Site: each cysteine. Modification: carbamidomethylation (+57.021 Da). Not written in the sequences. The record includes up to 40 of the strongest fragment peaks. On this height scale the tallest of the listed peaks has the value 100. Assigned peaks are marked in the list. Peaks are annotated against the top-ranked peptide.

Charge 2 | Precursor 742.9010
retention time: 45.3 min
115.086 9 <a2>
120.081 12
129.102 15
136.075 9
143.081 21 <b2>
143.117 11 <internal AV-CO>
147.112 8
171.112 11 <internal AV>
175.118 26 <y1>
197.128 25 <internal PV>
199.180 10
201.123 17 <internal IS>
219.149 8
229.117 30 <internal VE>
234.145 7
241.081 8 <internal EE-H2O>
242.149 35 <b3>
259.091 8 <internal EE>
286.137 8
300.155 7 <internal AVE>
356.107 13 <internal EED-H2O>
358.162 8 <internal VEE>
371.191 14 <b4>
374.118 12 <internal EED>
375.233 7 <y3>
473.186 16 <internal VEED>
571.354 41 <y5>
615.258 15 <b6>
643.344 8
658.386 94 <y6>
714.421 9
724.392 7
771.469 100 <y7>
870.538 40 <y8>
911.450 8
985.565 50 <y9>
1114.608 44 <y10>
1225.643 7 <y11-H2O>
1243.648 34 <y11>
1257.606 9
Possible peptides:
* AAVEEDVISPVTVR | very strong
PTMs: none; Calculated mass: 1483.7882 Da; Precursor mass error: -0.5 ppm; Share of listed intensity explained: 86%; Protein match: NADH dehydrogenase [ubiquinone] iron-sulfur protein 4, mitochondrial (PHATRDRAFT_48767, B7G8A8); Location: 92-105; Taxon: Phaeodactylum tricornutum; Order not fixed by the main ion series: P10-V11, T12-V13

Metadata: Sample species: Phaeodactylum tricornutum. Sample details: material: cells. Digestion protease: trypsin. The mass spectrometer used for acquisition was Q Exactive Plus.